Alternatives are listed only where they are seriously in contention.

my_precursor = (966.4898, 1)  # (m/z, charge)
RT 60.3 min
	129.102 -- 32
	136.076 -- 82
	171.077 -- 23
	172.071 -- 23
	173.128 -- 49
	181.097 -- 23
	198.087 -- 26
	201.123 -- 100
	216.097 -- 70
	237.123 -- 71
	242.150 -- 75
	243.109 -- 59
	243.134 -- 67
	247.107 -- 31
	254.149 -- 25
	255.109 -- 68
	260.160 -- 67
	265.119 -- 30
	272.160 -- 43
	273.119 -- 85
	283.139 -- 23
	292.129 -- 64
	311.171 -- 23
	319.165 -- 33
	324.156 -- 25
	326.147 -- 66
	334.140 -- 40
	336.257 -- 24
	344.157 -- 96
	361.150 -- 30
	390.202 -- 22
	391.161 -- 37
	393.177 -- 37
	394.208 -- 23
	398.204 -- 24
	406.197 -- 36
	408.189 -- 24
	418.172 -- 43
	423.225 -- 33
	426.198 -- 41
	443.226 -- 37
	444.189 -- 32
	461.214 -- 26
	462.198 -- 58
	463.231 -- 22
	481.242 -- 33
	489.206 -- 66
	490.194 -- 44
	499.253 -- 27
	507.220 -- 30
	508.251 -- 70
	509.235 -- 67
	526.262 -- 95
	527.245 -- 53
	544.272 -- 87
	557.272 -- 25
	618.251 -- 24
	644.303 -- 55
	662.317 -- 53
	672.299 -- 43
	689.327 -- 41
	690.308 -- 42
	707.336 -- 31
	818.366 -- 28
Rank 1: SLAGNTYQL, 99%
Cleavages seen: 5 of 8; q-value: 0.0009; Species: Homo sapiens; Measured neutral mass: 965.483 Da
Matched peaks: immonium Y at 136.076 | a2 at 173.128 | b2 at 201.123 | y2-H2O at 242.150 | internal AGN at 243.109 | internal GNT-H2O at 255.109 | y2 at 260.160 | b3 at 272.160 | internal GNT at 273.119 | b4-H2O at 311.171 | internal AGNT at 344.157 | internal TYQ at 393.177 | y3 at 423.225 | b5-NH3 at 426.198 | b5 at 443.226 | internal NTYQ at 507.220 | b6-H2O at 526.262 | b6-NH3 at 527.245 | b6 at 544.272 | b7-H2O at 689.327 | b7-NH3 at 690.308 | b7 at 707.336 | b8-NH3 at 818.366

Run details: Derived from Homo sapiens. The sample: extract: HLA-I bound peptides (immunoprecipitation). Sample preparation did not include digestion with a protease. MS instrument: Orbitrap Fusion Lumos | fragmentation: HCD.